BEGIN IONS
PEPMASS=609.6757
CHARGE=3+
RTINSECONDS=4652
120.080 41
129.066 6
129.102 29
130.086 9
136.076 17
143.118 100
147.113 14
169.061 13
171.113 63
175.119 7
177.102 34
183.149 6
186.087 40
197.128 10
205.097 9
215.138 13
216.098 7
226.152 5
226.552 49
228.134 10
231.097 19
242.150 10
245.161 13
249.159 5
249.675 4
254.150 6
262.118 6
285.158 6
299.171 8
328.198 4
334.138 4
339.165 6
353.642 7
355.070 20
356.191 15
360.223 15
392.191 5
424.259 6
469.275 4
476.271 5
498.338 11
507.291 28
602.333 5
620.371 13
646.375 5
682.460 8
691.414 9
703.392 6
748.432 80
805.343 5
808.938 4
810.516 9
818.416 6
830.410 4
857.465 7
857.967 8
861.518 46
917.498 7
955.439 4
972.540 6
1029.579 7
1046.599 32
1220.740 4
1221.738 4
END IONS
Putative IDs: {"IPGSDHPDVVQALPLLR": "90%"}
Modified residues: none | Chemical formula: C82H135N23O24 | Precursor mass error: +0.1 ppm | Bond coverage: 7 of 16 | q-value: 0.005 | From protein: 4Fe-4S dicluster domain-containing protein (CBS1_07675, A0ABX5QT49) | Species: Fervidobacterium changbaicum | Measured neutral mass: 1826.005 Da
Peak identities: 175.119 (y1), 183.149 (a2), 249.675 (y4²⁺), 498.338 (y4), 682.460 (y6), 808.938 (y15²⁺), 810.516 (y7), 857.465 (y16²⁺), 857.967 (y16²⁺+i), 1220.740 (y11), 1221.738 (y11+i)
Probably co-isolated: AVGQLGAIFNVK, 2+, precursor 608.86. Ions: 147.113 (y1), 171.113 (b2), 228.134 (b3), 356.191 (b4), 360.223 (y3), 469.275 (b5), 507.291 (y4), 620.371 (y5), 691.414 (y6), 748.432 (y7), 861.518 (y8), 1046.599 (y10)

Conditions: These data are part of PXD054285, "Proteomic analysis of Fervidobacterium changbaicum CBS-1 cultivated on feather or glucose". The biological source of the sample is Fervidobacterium changbaicum. Bead-beating protein extraction, short SDS-PAGE migration, single band excision, cysteine alkylation, trypsin digestion; Exploris 480 data-dependent acquisition, label-free spectral counting. Sample conditions: strain: CBS-1; genome: CP026721. The protease here was trypsin. MS used: Orbitrap Exploris 480.